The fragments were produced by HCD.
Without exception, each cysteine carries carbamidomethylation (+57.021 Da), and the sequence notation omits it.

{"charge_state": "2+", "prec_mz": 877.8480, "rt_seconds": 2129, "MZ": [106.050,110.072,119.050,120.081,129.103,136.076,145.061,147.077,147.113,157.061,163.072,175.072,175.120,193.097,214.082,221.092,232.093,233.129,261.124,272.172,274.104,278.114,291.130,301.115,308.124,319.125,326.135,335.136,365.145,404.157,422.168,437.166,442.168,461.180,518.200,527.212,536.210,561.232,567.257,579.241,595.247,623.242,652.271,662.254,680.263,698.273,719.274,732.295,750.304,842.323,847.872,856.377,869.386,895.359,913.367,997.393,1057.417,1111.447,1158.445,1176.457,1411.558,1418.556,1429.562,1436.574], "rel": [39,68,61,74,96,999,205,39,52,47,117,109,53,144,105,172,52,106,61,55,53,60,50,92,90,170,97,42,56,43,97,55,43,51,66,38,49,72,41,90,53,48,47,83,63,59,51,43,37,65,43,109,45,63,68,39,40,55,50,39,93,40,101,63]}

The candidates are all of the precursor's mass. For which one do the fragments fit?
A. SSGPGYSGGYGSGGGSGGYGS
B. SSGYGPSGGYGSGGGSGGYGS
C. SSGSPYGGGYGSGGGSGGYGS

C - SSGSPYGGGYGSGGGSGGYGS. Matches (b and y ions) = 12 for A, 12 for B and 16 for C.

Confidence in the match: 0.99
Annotation: 136.076 imm. Y, 145.061 y2-H2O+, 221.092 int(YG), 319.125 b4+, 193.097 int(YG-CO), 163.072 y2+, 175.072 b2+, 233.129 int(PY-CO), 214.082 b3-H2O+, 1429.562 b18+, 326.135 y3+, 422.168 y5-H2O+, 1411.558 b18-H2O+, 301.115 b4-H2O+, 579.241 b6+, 308.124 y3-H2O+, 561.232 b6-H2O+, 913.367 b10+, 842.323 y11+, 895.359 b10-H2O+, 1436.574 y17+, 680.263 y9-H2O+, 261.124 int(PY), 278.114 int(YGG), 698.273 y9+, 365.145 y4-H2O+, 595.247 int(PYGGGY), 232.093 b3+, 1158.445 y15-H2O+, 291.130 a4+, 623.242 y8-H2O+, 157.061 b2-H2O+, 732.295 b9-H2O+, 335.136 int(YGGG), 1057.417 b12+, 1418.556 y17-H2O+, 1176.457 y15+, 147.077 a2+, 106.050 y1+, 527.212 y6+, 750.304 b9+